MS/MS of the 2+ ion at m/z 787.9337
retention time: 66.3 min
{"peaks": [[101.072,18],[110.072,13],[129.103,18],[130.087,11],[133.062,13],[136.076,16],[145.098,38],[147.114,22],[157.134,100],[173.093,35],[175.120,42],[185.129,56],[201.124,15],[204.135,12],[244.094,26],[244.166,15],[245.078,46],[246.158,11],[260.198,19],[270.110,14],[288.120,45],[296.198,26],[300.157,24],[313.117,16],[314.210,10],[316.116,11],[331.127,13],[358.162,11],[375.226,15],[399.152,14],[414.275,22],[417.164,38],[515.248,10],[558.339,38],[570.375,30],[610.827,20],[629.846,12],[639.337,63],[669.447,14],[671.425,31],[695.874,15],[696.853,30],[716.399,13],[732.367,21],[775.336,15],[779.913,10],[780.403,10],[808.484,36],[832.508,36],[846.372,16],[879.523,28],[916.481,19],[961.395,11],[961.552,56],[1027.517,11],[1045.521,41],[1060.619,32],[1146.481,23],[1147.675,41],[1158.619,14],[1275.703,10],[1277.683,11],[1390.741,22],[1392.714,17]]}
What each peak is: 147.114: y1, 204.135: y2, 414.275: y4, 570.375: y5, 669.447: y6, 832.508: y7, 961.552: y8, 1060.619: y9, 1275.703: y11, 1390.741: y12, 695.874: y12(2+), 185.129: b2, 300.157: b3, 515.248: b5, 129.103: y1-H2O, 130.087: y1-NH3, 629.846: y11-NH3(2+), 157.134: a2, 313.117: internal DQS-H2O, 331.127: internal DQS, 101.072: Q immonium, 136.076: Y immonium
Proposed peptides:
#1 AIDQSVEYVRPLGK: very strong, 99%
Modified residues: none; Precursor error: +4.1 ppm; Matched intensity: 37%; Backbone bonds with an ion: 10 of 13; Order not shown by the fragments: A1-I2, Q4-S5, P11-L12
Probably co-isolated: TADEIEEANQVDIK [z=2] - 173.093: b2, 260.198: y2, 288.120: b3, 375.226: y3, 417.164: b4, 716.399: y6, 916.481: y8, 1045.521: y9

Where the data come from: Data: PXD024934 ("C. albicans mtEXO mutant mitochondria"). The origin of the sample is Candida albicans. Sample details: material: isolated mitochondria; extract: FASP trypsin digest. Digestion: trypsin. Mass spectrometer: LTQ Orbitrap Elite. Fragmentation method: HCD.